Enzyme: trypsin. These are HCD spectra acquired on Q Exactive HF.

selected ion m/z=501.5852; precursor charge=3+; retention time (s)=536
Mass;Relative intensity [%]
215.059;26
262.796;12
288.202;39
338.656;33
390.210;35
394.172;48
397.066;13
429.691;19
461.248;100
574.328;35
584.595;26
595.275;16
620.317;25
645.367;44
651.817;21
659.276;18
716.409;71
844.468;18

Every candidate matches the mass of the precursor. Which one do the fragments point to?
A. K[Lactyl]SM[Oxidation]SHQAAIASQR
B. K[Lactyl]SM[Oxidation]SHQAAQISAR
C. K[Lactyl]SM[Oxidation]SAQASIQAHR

A fits best. Matched b and y ions stand at 10 for A, 8 for B and 1 for C.

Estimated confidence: good
Peak identities:
- y3, 390.21
- b6²⁺, 394.17
- b7²⁺, 429.69
- y4, 461.25
- y5, 574.33
- y6, 645.37
- y12²⁺, 651.82
- b5, 659.28
- y7, 716.41
- y8, 844.47